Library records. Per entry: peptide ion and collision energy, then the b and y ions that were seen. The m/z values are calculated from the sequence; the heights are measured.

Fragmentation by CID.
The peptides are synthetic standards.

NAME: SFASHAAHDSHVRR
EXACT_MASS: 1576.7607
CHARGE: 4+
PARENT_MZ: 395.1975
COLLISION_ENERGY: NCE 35
ProductMz, int, annotation
235.11, 100.0, b2
524.77, 43.5, y9^2
453.74, 34.4, y7^2
489.25, 29.4, y8^2
462.70, 24.2, b9^2
350.18, 16.0, y9^3
383.50, 15.7, b11^3
593.30, 12.8, y10^2
144.10, 12.2, y3^3
306.14, 9.0, b3
175.12, 8.9, y1
636.82, 5.8, y11^2
405.19, 3.8, b8^2
654.38, 3.4, y5
672.31, 3.0, b7
672.34, 3.0, y12^2
506.22, 2.6, b10^2
337.81, 2.4, b10^3
331.22, 2.2, y2
430.29, 2.2, y3
530.24, 1.9, b5
601.27, 1.4, b6
574.75, 0.9, b11^2
265.62, 0.7, b5^2
215.65, 0.7, y3^2
166.11, 0.4, y2^2
257.14, 0.3, y6^3
416.52, 0.2, b12^3
769.41, 0.2, y6
270.46, 0.2, b8^3
624.28, 0.1, b12^2
924.40, 0.1, b9
906.47, 0.1, y7
809.37, 0.1, b8
977.50, 0.1, y8
1011.43, 0.1, b10
//

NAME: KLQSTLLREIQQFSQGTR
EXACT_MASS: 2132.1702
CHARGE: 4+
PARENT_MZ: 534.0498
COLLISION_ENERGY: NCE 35
ProductMz, int, annotation
719.92, 100.0, b12^2
548.28, 45.5, y5
461.25, 43.9, y4
480.28, 34.6, b12^3
558.32, 34.6, b14^3
558.32, 34.6, b5
655.89, 26.3, b11^2
437.60, 26.0, b11^3
333.19, 23.2, y3
793.46, 22.7, b13^2
669.03, 18.0, y17^3
620.01, 13.8, b16^3
695.35, 12.1, y6
476.24, 9.1, y8^2
175.12, 9.0, y1
348.18, 8.7, y6^2
653.69, 8.5, b17^3
470.80, 7.6, b8^2
488.26, 7.4, y12^3
631.34, 6.1, y16^3
588.65, 6.0, y15^3
274.64, 5.2, y5^2
671.41, 5.1, b6
823.41, 4.8, y7
412.21, 4.5, y7^2
597.30, 4.4, y10^2
836.97, 4.2, b14^2
882.47, 4.0, y15^2
392.75, 3.6, b7^2
231.13, 3.6, y4^2
394.91, 3.2, b10^3
731.89, 3.1, y12^2
370.24, 3.0, b3
276.17, 2.8, y2
788.43, 2.8, y13^2
457.28, 2.7, b4
357.22, 2.5, b9^3
336.21, 2.1, b6^2
229.14, 2.0, b4^2
242.19, 2.0, b2
784.49, 1.9, b7
314.20, 1.8, b8^3
940.59, 1.7, b8
529.31, 1.4, b13^3
951.46, 0.9, y8
535.32, 0.8, b9^2
279.67, 0.7, b5^2
929.51, 0.5, b16^2
946.50, 0.4, y16^2
167.10, 0.4, y3^2
980.04, 0.4, b17^2
1182.72, 0.2, b10
1069.64, 0.2, b9
//

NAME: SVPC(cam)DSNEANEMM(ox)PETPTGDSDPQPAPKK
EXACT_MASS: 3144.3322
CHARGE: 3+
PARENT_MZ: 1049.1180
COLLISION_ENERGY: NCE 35
ProductMz, int, annotation
832.91, 100.0, y16^2
1481.53, 71.4, b13
765.46, 68.8, y7
669.34, 28.7, y13^2
719.86, 22.9, y14^2
1129.01, 20.3, y21^2
1294.07, 15.0, y24^2
967.52, 13.7, y9
540.35, 11.0, y5
484.26, 9.7, y9^2
960.37, 8.9, b9
1193.53, 8.0, y22^2
383.23, 8.0, y7^2
1707.63, 7.4, b15
889.34, 7.0, b8
1808.68, 5.7, b16
1203.46, 5.5, b11
1337.67, 5.2, y13
906.43, 4.3, y17^2
570.29, 4.3, y11^2
1250.55, 4.2, y23^2
1074.42, 3.7, b10
880.49, 3.5, y8
1240.62, 3.4, y12
1139.57, 3.4, y11
1334.50, 3.1, b12
1438.72, 2.9, y14
760.29, 2.7, b7
559.22, 2.4, b5
372.26, 1.9, y3
784.38, 1.8, y15^2
646.25, 1.7, b6
1529.66, 1.6, y28^2
1500.12, 1.5, b28^2
668.41, 1.3, y6
620.81, 1.0, y12^2
440.75, 0.9, y8^2
1082.55, 0.7, y10
1664.81, 0.5, y16
444.19, 0.3, b4
1578.59, 0.2, b14
//

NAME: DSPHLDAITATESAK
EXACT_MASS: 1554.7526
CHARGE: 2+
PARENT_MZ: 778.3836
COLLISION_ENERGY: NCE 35
ProductMz, int, annotation
677.35, 100.0, y13^2
1006.51, 61.6, y10
1119.59, 38.7, y11
628.83, 38.0, y12^2
720.87, 34.9, y14^2
707.36, 29.0, y7
550.26, 18.1, b5
891.48, 17.3, y9
820.44, 16.7, y8
849.41, 14.2, b8
437.18, 11.6, b4
736.33, 10.7, b7
665.29, 10.0, b6
1256.65, 9.7, y12
606.31, 8.9, y6
535.27, 7.0, y5
305.18, 4.8, y3
950.46, 4.5, b9
626.30, 3.7, b12^2
1251.59, 3.4, b12
1021.49, 3.2, b10
1122.54, 2.2, b11
434.22, 1.9, y4
1409.65, 1.9, b14
1353.70, 1.5, y13
1338.62, 1.2, b13
511.25, 1.1, b10^2
503.76, 1.0, y10^2
669.81, 0.9, b13^2
300.12, 0.6, b3
1440.73, 0.4, y14
425.21, 0.3, b8^2
446.24, 0.2, y9^2
410.72, 0.1, y8^2
//

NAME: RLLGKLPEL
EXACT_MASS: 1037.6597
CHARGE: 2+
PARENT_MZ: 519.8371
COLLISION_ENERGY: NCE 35
ProductMz, int, annotation
681.48, 100.0, b6
358.20, 69.7, y3
454.29, 52.4, b8^2
568.39, 23.2, b5
440.30, 17.3, b4
471.28, 13.3, y4
389.77, 8.8, b7^2
383.28, 4.9, b3
261.14, 2.3, y2
341.24, 2.1, b6^2
656.40, 1.7, y6
882.57, 1.1, y8
769.48, 1.0, y7
270.19, 0.9, b2
907.57, 0.9, b8
778.53, 0.7, b7
599.38, 0.3, y5
441.79, 0.2, y8^2
385.24, 0.1, y7^2
300.19, 0.1, y5^2
//

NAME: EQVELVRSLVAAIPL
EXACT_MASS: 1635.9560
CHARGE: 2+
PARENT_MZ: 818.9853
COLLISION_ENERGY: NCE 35
ProductMz, int, annotation
704.91, 100.0, b13^2
648.37, 89.2, b12^2
1408.82, 64.4, b13
1295.73, 29.4, b12
1153.66, 11.3, b10
342.24, 10.3, y3
612.85, 8.2, b11^2
1224.69, 5.4, b11
696.47, 5.3, y7
1054.59, 3.9, b9
753.44, 3.4, b14^2
599.30, 2.8, b5
229.15, 2.7, y2
577.33, 2.3, b10^2
484.31, 2.3, y5
583.38, 2.2, y6
939.60, 1.5, y9
854.47, 1.5, b7
1038.67, 1.0, y10
698.37, 1.0, b6
527.80, 1.0, b9^2
413.28, 0.9, y4
576.38, 0.7, y11^2
783.50, 0.7, y8
1151.75, 0.6, y11
486.22, 0.4, b4
941.51, 0.4, b8
519.84, 0.4, y10^2
357.18, 0.3, b3
470.30, 0.3, y9^2
1280.79, 0.2, y12
690.43, 0.2, y13^2
258.11, 0.1, b2
471.26, 0.1, b8^2
1379.86, 0.1, y13
1505.87, 0.1, b14
//

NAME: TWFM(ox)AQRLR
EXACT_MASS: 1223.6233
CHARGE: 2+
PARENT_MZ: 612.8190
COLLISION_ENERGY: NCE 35
ProductMz, int, annotation
582.24, 100.0, b4
572.36, 67.7, y4
288.13, 50.5, b2
288.20, 50.5, y2
1050.52, 46.7, b8
469.22, 21.5, b7^2
469.26, 21.5, y7^2
562.30, 19.8, y8^2
435.20, 19.2, b3
937.43, 16.6, b7
937.50, 16.6, y7
322.20, 11.4, y5^2
175.12, 11.1, y1
790.44, 9.4, y6
444.30, 8.3, y3
781.33, 8.2, b6
643.40, 8.1, y5
395.72, 7.7, y6^2
653.28, 3.6, b5
1123.58, 0.6, y8
//

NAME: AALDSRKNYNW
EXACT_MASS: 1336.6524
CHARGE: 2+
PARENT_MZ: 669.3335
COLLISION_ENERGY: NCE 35
ProductMz, int, annotation
567.29, 100.0, b10^2
484.24, 92.1, y7^2
598.30, 65.9, y9^2
1019.53, 58.3, b9
742.42, 56.9, b7
967.47, 50.7, y7
856.46, 42.7, b8
1082.50, 32.1, y8
614.33, 31.6, b6
633.81, 31.3, y10^2
541.75, 26.4, y8^2
510.27, 26.3, b9^2
319.14, 25.4, y2
371.19, 17.9, b4
724.34, 17.2, y5
256.17, 11.5, b3
458.22, 11.0, b5
482.20, 10.9, y3
1195.59, 10.6, y9
428.74, 10.4, b8^2
880.44, 10.1, y6
596.25, 9.7, y4
1133.57, 8.5, b10
205.10, 6.3, y1
440.72, 2.1, y6^2
362.67, 0.9, y5^2
307.67, 0.6, b6^2
1266.62, 0.3, y10
//

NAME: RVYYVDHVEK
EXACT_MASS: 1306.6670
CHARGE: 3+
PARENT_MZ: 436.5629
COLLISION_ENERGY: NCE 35
ProductMz, int, annotation
581.29, 100.0, b9^2
582.30, 89.6, b4
467.23, 55.5, b7^2
627.31, 52.6, y5
419.24, 47.4, b3
256.64, 29.1, y4^2
796.40, 25.1, b6
512.28, 19.7, y4
516.77, 19.2, b8^2
375.22, 17.5, y3
147.11, 12.0, y1
726.38, 11.9, y6
681.37, 11.3, b5
363.69, 10.8, y6^2
314.16, 10.5, y5^2
276.16, 4.3, y2
933.46, 2.9, b7
526.76, 2.3, y8^2
341.19, 1.8, b5^2
445.22, 1.4, y7^2
889.44, 1.1, y7
576.29, 1.0, y9^2
398.70, 1.0, b6^2
291.66, 0.9, b4^2
1052.50, 0.6, y8
210.12, 0.4, b3^2
188.12, 0.1, y3^2
1032.53, 0.1, b8
//

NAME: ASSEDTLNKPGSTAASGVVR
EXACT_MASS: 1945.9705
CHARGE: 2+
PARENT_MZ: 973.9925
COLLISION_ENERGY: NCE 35
ProductMz, int, annotation
1001.54, 100.0, y11
1243.68, 13.2, y13
1129.63, 12.3, y12
729.41, 7.6, y15^2
659.38, 4.2, y7
946.45, 4.2, b9
786.92, 4.2, y16^2
904.48, 4.1, y10
894.96, 3.9, y18^2
704.31, 3.8, b7
818.35, 3.6, b8
760.43, 3.5, y8
1356.76, 2.8, y14
847.46, 2.6, y9
517.31, 2.5, y5
588.35, 2.5, y6
938.47, 1.9, y19^2
591.23, 1.8, b6
851.44, 1.4, y17^2
1772.87, 1.4, b19
787.87, 1.4, b17^2
622.34, 1.3, y13^2
886.94, 1.3, b19^2
565.32, 1.2, y12^2
1457.81, 1.1, y15
430.28, 1.1, y4
1043.50, 0.9, b10
490.18, 0.9, b5
1430.68, 0.8, b15
1359.64, 0.7, b14
501.27, 0.6, y11^2
678.88, 0.6, y14^2
1187.55, 0.5, b12
1100.52, 0.5, b11
1288.60, 0.4, b13
1572.83, 0.4, y16
373.26, 0.4, y3
1517.71, 0.4, b16
1673.80, 0.3, b18
1574.73, 0.3, b17
715.84, 0.2, b15^2
375.15, 0.2, b4
680.32, 0.2, b14^2
522.25, 0.2, b10^2
837.40, 0.1, b18^2
274.19, 0.1, y2
594.28, 0.1, b12^2
759.36, 0.1, b16^2
1701.88, 0.1, y17
//